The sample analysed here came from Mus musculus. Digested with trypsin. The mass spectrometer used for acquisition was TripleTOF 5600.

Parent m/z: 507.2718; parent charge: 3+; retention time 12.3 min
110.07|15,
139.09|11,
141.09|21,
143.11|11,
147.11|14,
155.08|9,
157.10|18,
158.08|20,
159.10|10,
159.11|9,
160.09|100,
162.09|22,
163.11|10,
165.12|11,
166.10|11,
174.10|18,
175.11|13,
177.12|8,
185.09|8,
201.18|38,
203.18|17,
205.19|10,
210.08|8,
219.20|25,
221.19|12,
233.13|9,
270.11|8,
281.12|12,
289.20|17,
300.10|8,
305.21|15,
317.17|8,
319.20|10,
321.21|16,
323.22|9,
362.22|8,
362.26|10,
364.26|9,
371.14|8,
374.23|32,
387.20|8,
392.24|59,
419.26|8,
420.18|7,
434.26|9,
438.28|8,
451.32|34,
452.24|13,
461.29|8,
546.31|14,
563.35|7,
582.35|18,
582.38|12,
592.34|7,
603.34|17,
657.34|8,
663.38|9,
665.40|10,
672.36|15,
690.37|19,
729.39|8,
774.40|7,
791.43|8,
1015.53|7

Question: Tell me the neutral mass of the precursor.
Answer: The expression (m/z − 1.00728) × 3 evaluates to 1518.794 Da.

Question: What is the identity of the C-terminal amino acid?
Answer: K (lysine).

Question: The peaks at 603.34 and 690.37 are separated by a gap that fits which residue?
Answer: A residue mass of 87.03, that of serine (S), matches the observed gap of 87.03.

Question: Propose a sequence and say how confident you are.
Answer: (itraq8)-SPGGSTM(ox)MK(itraq8) (prob. 95%) or (itraq8)-SPGGSTMM(ox)K(itraq8) (prob. 5%)
The site of the modification is ambiguous.

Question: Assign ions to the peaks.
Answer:
305.21 cleaved tag
392.24 b(1)
451.32 y(1)
546.31 b(3)
582.35 y(2)
603.34 b(4)
672.36 b(5)-H2O
690.37 b(5)
729.39 y(3)
791.43 b(6)

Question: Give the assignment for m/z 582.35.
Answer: The annotation at m/z 582.35 is y(2), which stands for the last 2 residues (MK), charge 1+.

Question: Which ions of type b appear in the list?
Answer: b1, b3, b4, b5 and b6.

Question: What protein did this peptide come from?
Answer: Paralemmin-1 (Palm, Q9Z0P4), residues 157 to 165.

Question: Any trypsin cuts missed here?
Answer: Zero.